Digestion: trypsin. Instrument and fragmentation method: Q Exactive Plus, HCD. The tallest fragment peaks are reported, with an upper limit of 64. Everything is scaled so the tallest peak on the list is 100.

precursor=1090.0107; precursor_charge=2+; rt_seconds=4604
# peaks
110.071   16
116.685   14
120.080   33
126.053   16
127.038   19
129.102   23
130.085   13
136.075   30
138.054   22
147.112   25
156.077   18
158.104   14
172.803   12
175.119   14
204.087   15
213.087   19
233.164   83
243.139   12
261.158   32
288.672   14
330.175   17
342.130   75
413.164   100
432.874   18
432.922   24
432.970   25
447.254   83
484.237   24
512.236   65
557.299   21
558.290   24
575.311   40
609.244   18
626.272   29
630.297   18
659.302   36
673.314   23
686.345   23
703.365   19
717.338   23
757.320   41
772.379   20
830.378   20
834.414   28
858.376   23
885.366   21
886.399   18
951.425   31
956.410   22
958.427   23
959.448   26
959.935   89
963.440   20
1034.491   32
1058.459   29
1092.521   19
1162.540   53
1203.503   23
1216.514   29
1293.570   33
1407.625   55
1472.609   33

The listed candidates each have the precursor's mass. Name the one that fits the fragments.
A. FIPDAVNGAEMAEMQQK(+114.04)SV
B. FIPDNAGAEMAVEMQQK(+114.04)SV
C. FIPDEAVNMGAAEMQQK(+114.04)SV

Answer: C, FIPDEAVNMGAAEMQQK(+114.04)SV. Tally of matched b and y ions: 8 for A, 7 for B and 13 for C.

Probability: 0.99
Explained peaks: Imm-F at 120.080, internal PD at 213.087, a2 at 233.164, b2 at 261.158, internal K(+114.04)S at 330.175, internal PDE at 342.130, internal PDEA at 413.164, y3 at 447.254, y4-H2O at 557.299, y4-NH3 at 558.290, y4 at 575.311, internal PDEAVN at 626.272, internal MQQK(+114.04) at 630.297, b6 at 673.314, y5-NH3 at 686.345, y5 at 703.365, b7 at 772.379, y6 at 834.414, y17-NH3 2+ at 951.425, y17 2+ at 959.935, y7 at 963.440, y8 at 1034.491, y10 at 1162.540, y11 at 1293.570, y12 at 1407.625